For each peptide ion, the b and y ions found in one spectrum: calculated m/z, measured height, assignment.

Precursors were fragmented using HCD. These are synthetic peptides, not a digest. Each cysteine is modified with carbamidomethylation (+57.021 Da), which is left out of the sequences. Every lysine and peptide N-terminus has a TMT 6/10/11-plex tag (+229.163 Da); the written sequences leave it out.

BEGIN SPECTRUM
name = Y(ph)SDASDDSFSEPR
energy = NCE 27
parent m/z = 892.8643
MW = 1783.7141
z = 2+
m/z (Th)	Abund	ion
175.1190	8	y1
272.1717	100	y2
473.1999	11	b1
488.2463	8	y4
560.2319	3	b2
635.3148	3	y5
675.2589	48	b3
722.3468	56	y6
746.2960	8	b4
833.3280	3	b5
837.3737	30	y7
948.3549	30	b6
1063.3818	43	b7
1110.4698	30	y10
1150.4139	4	b8
1312.5288	5	y12
1513.5569	24	b11
END SPECTRUM

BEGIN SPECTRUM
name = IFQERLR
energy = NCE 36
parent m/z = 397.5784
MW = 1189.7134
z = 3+
m/z (Th)	Abund	ion
175.1190	60	y1
222.6557	25	y3 2+
287.1770	4	y4 2+
288.2030	27	y2
343.2543	100	b1
351.2063	4	y5 2+
424.7405	31	y6 2+
444.3041	4	y3
452.2661	17	b5 2+
490.3227	33	b2
573.3467	2	y4
618.3813	9	b3
701.4053	3	y5
747.4238	6	b4
848.4737	7	y6
END SPECTRUM

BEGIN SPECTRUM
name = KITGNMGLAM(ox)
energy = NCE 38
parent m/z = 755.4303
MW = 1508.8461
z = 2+
m/z (Th)	Abund	ion
166.0532	30	y1
237.0903	24	y2
350.1744	1	y3
486.8158	38	b5 2+
552.3360	24	b6 2+
580.8467	100	b7 2+
587.4281	16	b1
637.3887	21	b8 2+
672.9073	7	b9 2+
700.5121	6	b2
801.5599	2	b3
858.5813	2	b4
972.6243	11	b5
1103.6647	4	b6
1160.6862	10	b7
1273.7703	2	b8
END SPECTRUM

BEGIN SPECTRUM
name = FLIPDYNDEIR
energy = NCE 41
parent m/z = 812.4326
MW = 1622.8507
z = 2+
m/z (Th)	Abund	ion
175.1190	46	y1
288.2030	49	y2
377.2386	100	b1
417.2456	36	y3
490.3227	93	b2
532.2725	5	y4
603.4067	44	b3
646.3155	3	y5
809.3788	51	y6
815.4865	16	b5
924.4058	4	y7
978.5498	2	b6
1021.4585	25	y8
1134.5426	5	y9
1207.6196	2	b8
1247.6266	5	y10
END SPECTRUM

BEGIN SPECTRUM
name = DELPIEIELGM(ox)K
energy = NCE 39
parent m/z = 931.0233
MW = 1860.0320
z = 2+
m/z (Th)	Abund	ion
345.1971	28	b1
376.2757	22	y1
474.2397	100	b2
580.3326	6	y3
587.3238	65	b3
684.3766	10	b4
693.4167	5	y4
797.4606	12	b5
822.4592	4	y5
926.5032	32	b6
935.5433	2	y6
1039.5873	15	b7
1168.6299	20	b8
1274.7228	7	y9
1281.7140	8	b9
1338.7355	5	b10
1387.8068	2	y10
END SPECTRUM